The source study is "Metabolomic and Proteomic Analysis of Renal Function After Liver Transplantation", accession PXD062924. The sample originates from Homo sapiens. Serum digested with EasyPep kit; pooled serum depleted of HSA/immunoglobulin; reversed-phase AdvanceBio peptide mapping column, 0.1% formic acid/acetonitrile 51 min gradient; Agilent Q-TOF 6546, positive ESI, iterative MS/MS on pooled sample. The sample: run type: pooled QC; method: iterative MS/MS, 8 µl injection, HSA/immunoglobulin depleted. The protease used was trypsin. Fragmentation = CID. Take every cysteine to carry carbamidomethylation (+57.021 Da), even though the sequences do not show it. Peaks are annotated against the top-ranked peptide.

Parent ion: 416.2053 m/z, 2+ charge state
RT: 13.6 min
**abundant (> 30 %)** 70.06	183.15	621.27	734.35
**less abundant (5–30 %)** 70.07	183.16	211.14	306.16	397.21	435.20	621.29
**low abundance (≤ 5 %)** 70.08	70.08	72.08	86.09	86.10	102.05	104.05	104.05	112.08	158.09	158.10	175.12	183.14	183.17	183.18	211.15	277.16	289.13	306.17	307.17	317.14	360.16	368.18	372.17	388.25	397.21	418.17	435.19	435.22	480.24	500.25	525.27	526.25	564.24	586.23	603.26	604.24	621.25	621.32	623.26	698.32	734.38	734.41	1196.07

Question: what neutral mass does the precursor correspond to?
830.396 Da, i.e. (m/z − 1.00728) × 2.

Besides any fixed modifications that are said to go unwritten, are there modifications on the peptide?
No, none.

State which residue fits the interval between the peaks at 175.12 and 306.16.
The spacing comes out at 131.04. That corresponds to methionine (M), residue mass 131.04.

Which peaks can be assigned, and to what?
70.06  immonium P
183.15  a2
621.27  y5
734.35  y6
211.14  b2
306.16  y2
435.20  y3
397.21  b4
564.24  y4
604.24  y5-17
289.13  y2-17
603.26  y5-18
175.12  y1
102.05  immonium E
526.25  b5
418.17  y3-17
86.09  immonium L/I
104.05  immonium M
158.09  y1-17

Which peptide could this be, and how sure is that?
PLGEEMR
How sure: 0.99
Other contenders: nothing close

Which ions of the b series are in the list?
b2, b4 and b5.